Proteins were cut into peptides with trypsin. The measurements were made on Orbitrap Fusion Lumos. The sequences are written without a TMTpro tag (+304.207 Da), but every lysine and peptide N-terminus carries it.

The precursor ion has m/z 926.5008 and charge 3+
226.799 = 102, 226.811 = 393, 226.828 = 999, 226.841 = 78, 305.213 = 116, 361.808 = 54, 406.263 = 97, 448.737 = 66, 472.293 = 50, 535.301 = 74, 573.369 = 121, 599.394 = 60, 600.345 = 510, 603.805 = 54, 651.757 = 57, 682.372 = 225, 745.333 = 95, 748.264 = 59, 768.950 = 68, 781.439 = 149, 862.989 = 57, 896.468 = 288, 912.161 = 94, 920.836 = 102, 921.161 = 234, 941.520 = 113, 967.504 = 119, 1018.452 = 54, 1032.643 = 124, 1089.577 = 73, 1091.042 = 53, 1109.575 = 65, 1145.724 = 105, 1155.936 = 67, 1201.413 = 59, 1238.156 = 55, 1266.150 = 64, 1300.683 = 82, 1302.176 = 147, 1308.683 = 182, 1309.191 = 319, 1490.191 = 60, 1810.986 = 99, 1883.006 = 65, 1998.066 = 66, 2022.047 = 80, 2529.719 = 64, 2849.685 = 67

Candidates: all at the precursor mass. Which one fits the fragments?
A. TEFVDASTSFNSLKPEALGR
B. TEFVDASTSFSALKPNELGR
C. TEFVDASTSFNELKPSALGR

C; TEFVDASTSFNELKPSALGR.

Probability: 0.99
Annotated peaks: 305.21 [tag ion], 406.26 [b1], 535.30 [b2], 573.37 [y8^2], 600.35 [y6], 682.37 [b3], 781.44 [b4], 896.47 [b5], 920.84 [prec-NH3^3], 941.52 [y15^2], 967.50 [b6], 1032.64 [y7], 1089.58 [b14^2], 1145.72 [y8], 1302.18 [b19^2], 1810.99 [y14]